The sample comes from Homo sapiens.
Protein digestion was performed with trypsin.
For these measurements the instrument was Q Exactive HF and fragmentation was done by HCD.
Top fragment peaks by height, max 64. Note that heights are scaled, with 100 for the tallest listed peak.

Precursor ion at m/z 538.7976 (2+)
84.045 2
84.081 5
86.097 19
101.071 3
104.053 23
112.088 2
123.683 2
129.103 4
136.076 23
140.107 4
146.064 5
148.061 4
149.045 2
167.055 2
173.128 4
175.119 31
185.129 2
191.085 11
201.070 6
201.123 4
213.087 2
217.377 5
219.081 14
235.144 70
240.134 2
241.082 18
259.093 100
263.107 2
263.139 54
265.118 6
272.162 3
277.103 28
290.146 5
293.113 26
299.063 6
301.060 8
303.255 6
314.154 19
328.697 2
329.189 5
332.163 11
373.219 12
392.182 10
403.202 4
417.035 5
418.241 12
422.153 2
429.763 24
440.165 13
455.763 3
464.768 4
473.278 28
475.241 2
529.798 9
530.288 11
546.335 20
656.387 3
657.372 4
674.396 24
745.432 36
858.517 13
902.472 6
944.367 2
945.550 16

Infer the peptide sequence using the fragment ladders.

Charge 2+ and m/z 538.7976 put the neutral mass of the precursor at 1075.581 Da.

y ions, from the C-terminus, starting at water plus a proton (19.018):
y1 175.119: +156.101 = R
y2 290.146: +115.027 = D
y3 418.241: +128.095 = K
y4 546.335: +128.094 = K
y5 674.396: +128.061 = Q
y6 745.432: +71.036 = A
y7 858.517: +113.085 = L/I
y8 945.550: +87.033 = S
MH+ minus the last y ion: 131.04 = M

b series | from N-terminus | start H+ (1.007):
b2 219.081: +218.074 = a gap consistent with A + M(+15.99), or M + S
b3 332.163: +113.082 = L/I
b4 403.202: +71.039 = A
b 902.472: +499.270 = a stretch that the mass alone does not identify
Gap from the last b ion to MH+ - H2O: 156.11 = R

Match: MSLAQKKDR, calculated mass 1075.581 Da. Telling L from I takes more than these masses.

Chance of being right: 99%
Annotation: y1 175.12; y2 290.15; y3 418.24; y4 546.34; y5 674.40; y6 745.43; y6++ 373.22; y7 858.52; y7++ 429.76; y8 945.55; y8++ 473.28; b2 219.08; b3 332.16; b4 403.20; b8 902.47; y5-H2O 656.39; y5-NH3 657.37; y5-H2O++ 328.70; y5-NH3++ 329.19; y8-NH3++ 464.77; b2-H2O 201.07; b3-H2O 314.15; a2 191.09; parent-H2O++ 529.80; parent-NH3++ 530.29; internal SL-CO 173.13; internal LA 185.13; internal SL 201.12; internal SLA 272.16; imm. Q-NH3 84.05; imm. K-NH3 84.08; imm. L/I 86.10; imm. Q 101.07; imm. M 104.05; imm. R-NH3 112.09